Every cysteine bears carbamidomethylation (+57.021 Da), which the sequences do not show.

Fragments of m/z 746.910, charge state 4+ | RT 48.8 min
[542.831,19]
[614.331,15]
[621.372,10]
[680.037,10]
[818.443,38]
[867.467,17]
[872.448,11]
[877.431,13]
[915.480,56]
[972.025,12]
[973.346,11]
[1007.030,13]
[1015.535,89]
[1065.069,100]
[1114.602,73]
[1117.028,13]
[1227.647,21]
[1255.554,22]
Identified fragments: 542.831 y9^2; 915.480 y16^2; 972.025 y17^2 +L; 1015.535 y18^2 +S; 1065.069 y19^2 +V; 1114.602 y20^2 +V; 818.443 y22^3 +PQ; 867.467 y23^3 +F; 1007.030 y18-NH3^2
What it could be: {"AISLFPQVVSLSDAIEDDGKRLENLVR": "90%"}
Theoretical neutral mass: 2983.5978 Da | Matched intensity: 77% | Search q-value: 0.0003 | Neutral mass: 2983.611 Da | Order taken from the database: A1-L4, P6-Q7, S12-D18, G19-R27

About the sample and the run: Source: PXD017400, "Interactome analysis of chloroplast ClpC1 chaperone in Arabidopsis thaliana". The origin of the sample is Arabidopsis thaliana. The sample: material: rosette leaf, StrepTactin affinity eluate. Digestion enzyme: trypsin. Source instrument: Q Exactive.